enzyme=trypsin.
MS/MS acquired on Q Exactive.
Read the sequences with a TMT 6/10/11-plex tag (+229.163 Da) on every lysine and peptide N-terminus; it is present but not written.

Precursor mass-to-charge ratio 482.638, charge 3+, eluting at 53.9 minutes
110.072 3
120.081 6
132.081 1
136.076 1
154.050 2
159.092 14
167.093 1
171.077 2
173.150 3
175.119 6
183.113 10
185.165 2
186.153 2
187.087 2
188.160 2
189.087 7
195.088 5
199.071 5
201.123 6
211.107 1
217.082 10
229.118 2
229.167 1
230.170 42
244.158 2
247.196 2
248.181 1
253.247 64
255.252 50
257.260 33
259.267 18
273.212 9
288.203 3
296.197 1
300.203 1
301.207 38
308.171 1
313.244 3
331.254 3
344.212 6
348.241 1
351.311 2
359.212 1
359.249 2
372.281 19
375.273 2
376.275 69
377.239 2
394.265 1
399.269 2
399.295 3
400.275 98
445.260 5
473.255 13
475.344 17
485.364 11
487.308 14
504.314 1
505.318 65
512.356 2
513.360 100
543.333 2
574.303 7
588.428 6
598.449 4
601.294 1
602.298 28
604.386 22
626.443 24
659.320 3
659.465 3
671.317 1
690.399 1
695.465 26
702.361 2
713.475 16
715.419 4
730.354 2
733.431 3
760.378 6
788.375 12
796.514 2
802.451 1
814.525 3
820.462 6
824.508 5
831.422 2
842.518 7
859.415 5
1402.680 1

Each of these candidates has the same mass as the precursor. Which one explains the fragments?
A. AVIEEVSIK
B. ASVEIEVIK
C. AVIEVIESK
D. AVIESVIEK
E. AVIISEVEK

Which one? E, AVIISEVEK.

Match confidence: 0.99
Explained peaks: b3 513.36, b2 400.28, y1 376.28, y2 505.32, cleaved tag 230.17, b1 301.21, b5-18 695.47, b4 626.44, y3 604.39, a2 372.28, b5 713.48, y2-18 487.31, a3 485.36, int(IS-18) 183.11, int(SE) 217.08, a1 273.21, b6 842.52, int(SE-28) 189.09, y5 820.46, int(IS) 201.12, b6-18 824.51, int(SE-18) 199.07, y4-18 715.42, a4 598.45, y4 733.43, a6 814.53, y1-17 359.25, int(EV) 229.12, y2-18(2+) 244.16, int(EV-18) 211.11, y5-18 802.45